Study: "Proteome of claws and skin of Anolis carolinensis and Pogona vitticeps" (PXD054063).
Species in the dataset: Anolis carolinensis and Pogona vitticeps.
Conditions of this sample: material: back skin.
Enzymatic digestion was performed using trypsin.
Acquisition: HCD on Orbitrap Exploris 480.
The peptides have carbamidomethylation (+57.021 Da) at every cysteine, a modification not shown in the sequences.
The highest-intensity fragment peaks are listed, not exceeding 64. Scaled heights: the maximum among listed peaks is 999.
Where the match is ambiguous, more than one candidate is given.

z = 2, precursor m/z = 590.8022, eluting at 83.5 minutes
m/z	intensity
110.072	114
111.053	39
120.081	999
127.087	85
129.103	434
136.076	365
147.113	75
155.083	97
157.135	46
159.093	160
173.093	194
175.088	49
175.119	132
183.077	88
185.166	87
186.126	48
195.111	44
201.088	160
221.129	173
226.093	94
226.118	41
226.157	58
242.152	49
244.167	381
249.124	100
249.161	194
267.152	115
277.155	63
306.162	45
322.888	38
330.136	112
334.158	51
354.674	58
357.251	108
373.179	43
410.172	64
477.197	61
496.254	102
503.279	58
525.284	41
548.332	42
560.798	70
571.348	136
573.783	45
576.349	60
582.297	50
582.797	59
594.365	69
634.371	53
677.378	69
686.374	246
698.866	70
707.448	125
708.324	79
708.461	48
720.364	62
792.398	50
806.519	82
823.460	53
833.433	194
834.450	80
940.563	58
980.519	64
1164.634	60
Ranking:
  EAFFDVDLPK (prob. 99%)
Chemical formula: C56H81N11O17
Calculated monoisotopic mass: 1179.5812 Da
Intensity explained: 43%
Backbone bonds with an ion: 6 of 9
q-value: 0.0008
From protein: Inter-alpha-trypsin inhibitor heavy chain H3 (LOC110080622, A0ABM5FCM8)
Taxon: Pogona vitticeps
Observed mass: 1179.590 Da
Order taken from the database: E1-A2, V6-D7
Assigned peaks:
- imm(F), 120.081
- y1-H2O, 129.103
- y1, 147.113
- a2, 173.093
- b2-H2O, 183.077
- b2, 201.088
- y2-H2O, 226.157
- y2, 244.167
- y3, 357.251
- internal FFD, 410.172
- internal FDVD, 477.197
- y5, 571.348
- y6, 686.374
- y8, 980.519